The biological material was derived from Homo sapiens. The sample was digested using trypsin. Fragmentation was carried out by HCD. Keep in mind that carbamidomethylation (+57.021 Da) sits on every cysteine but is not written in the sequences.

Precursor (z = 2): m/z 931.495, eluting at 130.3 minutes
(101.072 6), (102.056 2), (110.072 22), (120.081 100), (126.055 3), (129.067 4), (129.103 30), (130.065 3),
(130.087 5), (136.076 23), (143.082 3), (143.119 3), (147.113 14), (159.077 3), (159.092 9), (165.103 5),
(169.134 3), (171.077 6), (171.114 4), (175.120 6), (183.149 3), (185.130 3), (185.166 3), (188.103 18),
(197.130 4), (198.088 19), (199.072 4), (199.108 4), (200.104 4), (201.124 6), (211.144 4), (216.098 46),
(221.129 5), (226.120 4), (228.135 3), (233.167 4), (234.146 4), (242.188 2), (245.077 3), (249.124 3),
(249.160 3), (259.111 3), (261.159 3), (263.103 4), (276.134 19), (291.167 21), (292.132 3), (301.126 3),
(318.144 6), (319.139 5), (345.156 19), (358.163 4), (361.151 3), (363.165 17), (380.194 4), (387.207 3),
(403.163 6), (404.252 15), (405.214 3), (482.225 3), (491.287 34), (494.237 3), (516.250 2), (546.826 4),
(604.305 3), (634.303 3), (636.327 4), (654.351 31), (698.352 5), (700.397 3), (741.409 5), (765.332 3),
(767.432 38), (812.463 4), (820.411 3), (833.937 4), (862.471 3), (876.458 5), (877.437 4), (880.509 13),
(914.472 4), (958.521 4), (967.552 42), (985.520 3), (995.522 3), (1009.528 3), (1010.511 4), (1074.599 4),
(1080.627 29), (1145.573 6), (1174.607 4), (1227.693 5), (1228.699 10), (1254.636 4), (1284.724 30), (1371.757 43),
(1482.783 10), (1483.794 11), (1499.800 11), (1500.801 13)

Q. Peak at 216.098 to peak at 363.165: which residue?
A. The interval measures 147.067 and matches phenylalanine (F), residue mass 147.068.

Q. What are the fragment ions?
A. y1 +K 147.113, y2 +S 234.146, y3 +G 291.167, y4 +I 404.252, y5 +S 491.287, y6 +Y 654.351, y7 +L 767.432, y8 +I 880.509, y9 +S 967.552, y10 +L 1080.627, y11 +F 1227.693, y12 +G 1284.724, y13 +S 1371.757, y14 +Q 1499.800, b2 +NT 216.098, b3 +F 363.165, y1-18 129.103, y1-17 130.087, y6-18 636.327, y14-17 1482.783, y14-18(2+) 741.409, b2-18 198.088, b2-17 199.072, b3-18 345.156, b7-17 765.332, b8-18 877.437, a2 188.103, int. IG-28 143.119, int. IG 171.114, int. LS 201.124, int. TF-28 221.129, int. FL-28 233.167, int. TF 249.124, int. FL 261.159, int. FQ 276.134, int. SGF 292.132, int. SGFL 405.214, imm. Q 101.072, imm. F 120.081, imm. Y 136.076, y14-17+i 1483.794, y14+i 1500.801

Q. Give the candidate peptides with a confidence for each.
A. NTFQSGFLSILYSIGSK (confidence 99%)

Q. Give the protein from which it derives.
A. Cilia- and flagella-associated protein 20 (CFAP20, Q9Y6A4), residues 4 to 20.

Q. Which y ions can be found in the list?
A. y1, y2, y3, y4, y5, y6, y7, y8, y9, y10, y11, y12, y13 and y14.

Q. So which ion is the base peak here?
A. The ion at m/z 120.081 is imm. F, corresponding to the immonium ion of phenylalanine.

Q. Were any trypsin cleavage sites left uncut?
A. Zero missed sites.